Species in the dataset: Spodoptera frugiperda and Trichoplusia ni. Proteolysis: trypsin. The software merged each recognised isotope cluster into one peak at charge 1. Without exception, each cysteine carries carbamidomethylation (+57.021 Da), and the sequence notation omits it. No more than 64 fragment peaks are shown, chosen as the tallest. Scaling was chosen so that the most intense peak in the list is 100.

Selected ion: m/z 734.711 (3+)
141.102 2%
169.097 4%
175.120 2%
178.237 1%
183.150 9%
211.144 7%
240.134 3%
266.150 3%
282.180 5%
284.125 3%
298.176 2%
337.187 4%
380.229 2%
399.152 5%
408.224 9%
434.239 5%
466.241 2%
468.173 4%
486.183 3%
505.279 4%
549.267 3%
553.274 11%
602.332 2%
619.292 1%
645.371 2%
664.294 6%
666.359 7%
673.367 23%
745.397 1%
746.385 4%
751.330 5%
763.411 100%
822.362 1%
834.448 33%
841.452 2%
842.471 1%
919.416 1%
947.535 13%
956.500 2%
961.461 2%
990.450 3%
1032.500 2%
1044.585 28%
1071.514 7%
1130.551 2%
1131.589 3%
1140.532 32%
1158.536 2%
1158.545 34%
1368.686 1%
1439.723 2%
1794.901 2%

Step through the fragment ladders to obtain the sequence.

Neutral precursor mass: 2201.111 Da, from m/z 734.711 at charge 3+.

y series | from C-terminus | start H2O + H+ (19.018):
y1 175.120: +156.102 = R
y3 466.241: +291.121 = possibly Q + Y
y4 553.274: +87.033 = S
y5 666.359: +113.085 = L/I
y6 763.411: +97.052 = P
y7 834.448: +71.037 = A
y8 947.535: +113.087 = L/I
y9 1044.585: +97.050 = P
y(n) 1794.901: +750.316 = a gap that this step does not resolve
Beyond the last y ion, up to the whole peptide (MH+): 407.22 = a gap that this step does not resolve

b ions read from the N-terminal end; the starting point is a proton (1.007):
b2 169.097: +168.090 = possibly A + P
b3 240.134: +71.037 = A
b4 337.187: +97.053 = P
b5 408.224: +71.037 = A
b6 505.279: +97.055 = P
b7 602.332: +97.053 = P
b8 673.367: +71.035 = A
b10 841.452: +168.085 = possibly A + P
b12 1071.514: +230.062 = a gap consistent with D + D
b13 1158.545: +87.031 = S
b15 1368.686: +210.141 = possibly L/I + P
b16 1439.723: +71.037 = A

So far the sequence reads [168.090]APAPPA[168.085][230.062]SPLAPLS[291.121]R, with masses in place of the unread parts. Each L may be isoleucine.

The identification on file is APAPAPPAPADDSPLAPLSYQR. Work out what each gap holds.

AP accounts for the 168.090 gap (calc. 168.090).
PA accounts for the 168.085 gap (calc. 168.090).
DD accounts for the 230.062 gap (calc. 230.054).
YQ accounts for the 291.121 gap (calc. 291.122).
The peptide's calculated mass is 2201.112 Da.

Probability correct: 0.99
Fragment ions: 763.411 is y6 | 1158.545 is b13 | 834.448 is y7 | 1140.532 is b13-H2O | 1044.585 is y9 | 673.367 is b8 | 947.535 is y8 | 553.274 is y4 | 183.150 is internal PL-CO | 408.224 is b5 | 211.144 is internal PL | 1071.514 is b12 | 666.359 is y5 | 399.152 is internal PADD | 282.180 is internal PLA | 434.239 is internal PAPAP | 169.097 is b2 | 505.279 is b6 | 337.187 is b4 | 746.385 is y6-NH3 | 266.150 is internal PAP | 240.134 is b3 | 284.125 is internal PAD | 549.267 is internal PPAPAD | 486.183 is internal PADDS | 841.452 is b10 | 602.332 is b7 | 175.120 is y1 | 298.176 is internal SPL | 466.241 is y3 | 380.229 is a5 | 1439.723 is b16 | 645.371 is a8 | 1130.551 is a13 | 1794.901 is y17 | 141.102 is a2 | 1368.686 is b15 | 745.397 is y6-H2O